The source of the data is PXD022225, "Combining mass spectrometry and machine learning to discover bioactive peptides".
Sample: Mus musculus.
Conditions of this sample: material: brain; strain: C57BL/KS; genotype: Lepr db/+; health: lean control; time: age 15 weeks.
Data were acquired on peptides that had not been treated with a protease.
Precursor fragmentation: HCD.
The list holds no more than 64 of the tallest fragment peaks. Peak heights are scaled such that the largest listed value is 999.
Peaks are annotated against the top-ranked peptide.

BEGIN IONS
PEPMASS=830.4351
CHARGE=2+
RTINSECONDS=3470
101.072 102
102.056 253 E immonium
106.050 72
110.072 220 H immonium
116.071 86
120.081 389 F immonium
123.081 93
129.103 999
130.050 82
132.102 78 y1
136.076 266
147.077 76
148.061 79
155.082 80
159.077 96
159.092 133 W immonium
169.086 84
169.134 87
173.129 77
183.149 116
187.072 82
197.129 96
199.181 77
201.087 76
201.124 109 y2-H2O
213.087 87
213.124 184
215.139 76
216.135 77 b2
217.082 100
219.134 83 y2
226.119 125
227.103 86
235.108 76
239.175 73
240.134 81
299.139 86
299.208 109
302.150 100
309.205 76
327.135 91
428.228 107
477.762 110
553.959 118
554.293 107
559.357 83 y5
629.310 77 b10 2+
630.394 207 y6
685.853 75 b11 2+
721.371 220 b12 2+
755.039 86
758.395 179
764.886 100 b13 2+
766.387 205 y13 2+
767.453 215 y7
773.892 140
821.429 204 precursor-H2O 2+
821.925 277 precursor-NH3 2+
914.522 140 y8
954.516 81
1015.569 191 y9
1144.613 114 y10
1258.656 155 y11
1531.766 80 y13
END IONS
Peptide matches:
- KSWNETFHARLASL	99%
Molecular formula: C75H114N22O21
Calculated monoisotopic mass: 1658.8529 Da
Precursor error: +1.7 ppm
Matched intensity: 42%
Cleavages seen: 13 of 13
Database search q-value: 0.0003
From protein: ATP synthase peripheral stalk subunit d, mitochondrial (Atp5pd, Q9DCX2)
Location: 32-45
Organism: Mus musculus
Order taken from the database: none